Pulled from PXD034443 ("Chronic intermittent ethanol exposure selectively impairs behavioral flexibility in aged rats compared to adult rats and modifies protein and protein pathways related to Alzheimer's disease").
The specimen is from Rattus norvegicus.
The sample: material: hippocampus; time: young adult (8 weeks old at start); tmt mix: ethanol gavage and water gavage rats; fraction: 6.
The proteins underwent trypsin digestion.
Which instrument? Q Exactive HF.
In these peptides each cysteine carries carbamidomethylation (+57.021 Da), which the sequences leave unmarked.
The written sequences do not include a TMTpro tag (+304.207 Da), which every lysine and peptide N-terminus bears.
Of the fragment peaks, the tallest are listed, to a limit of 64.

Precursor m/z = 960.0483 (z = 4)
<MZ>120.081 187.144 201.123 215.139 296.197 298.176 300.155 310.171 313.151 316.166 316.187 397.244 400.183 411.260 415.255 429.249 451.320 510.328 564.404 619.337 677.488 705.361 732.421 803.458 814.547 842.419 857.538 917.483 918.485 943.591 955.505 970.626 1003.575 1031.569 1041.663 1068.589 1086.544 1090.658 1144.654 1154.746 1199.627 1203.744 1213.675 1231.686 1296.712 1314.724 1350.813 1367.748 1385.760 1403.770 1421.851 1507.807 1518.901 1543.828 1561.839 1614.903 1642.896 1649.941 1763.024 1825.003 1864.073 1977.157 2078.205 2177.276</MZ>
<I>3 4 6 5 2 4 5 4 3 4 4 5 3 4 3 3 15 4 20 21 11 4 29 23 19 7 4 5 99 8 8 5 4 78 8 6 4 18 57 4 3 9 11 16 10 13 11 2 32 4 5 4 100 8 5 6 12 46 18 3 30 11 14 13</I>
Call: DAQIADILSTAGTVVTITIMPAFIFEHIIK (high, 99%)
Modified residues: only the fixed ones | Elemental formula: C165[13C]14H292N36[15N]4O49S | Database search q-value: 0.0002 | Observed mass: 3836.164 Da
Fragment assignments: 451.320 is y1+, 564.404 is y2+, 677.488 is y3+, 814.547 is y4+, 943.591 is y5+, 1090.658 is y6+, 1203.744 is y7+, 1350.813 is y8+, 1421.851 is y9+, 1518.901 is y10+, 1649.941 is y11+, 1763.024 is y12+, 1864.073 is y13+, 1977.157 is y14+, 2078.205 is y15+, 2177.276 is y16+, 619.337 is b3+, 732.421 is b4+, 803.458 is b5+, 918.485 is b6+, 1031.569 is b7+, 1144.654 is b8+, 1231.686 is b9+, 1403.770 is b11+, 1561.839 is b13+, 1213.675 is b9-H2O+, 1314.724 is b10-H2O+, 1385.760 is b11-H2O+, 1543.828 is b13-H2O+, 1642.896 is b14-H2O+, 1003.575 is a7+, 187.144 is int(TI-CO), 201.123 is int(LS), 215.139 is int(TI), 298.176 is int(TIT-H2O), 300.155 is int(IAD), 316.166 is int(PAF), 316.187 is int(TIT), 415.255 is int(ILST), 429.249 is int(PAFI), 705.361 is int(PAFIFE), 120.081 is imm. F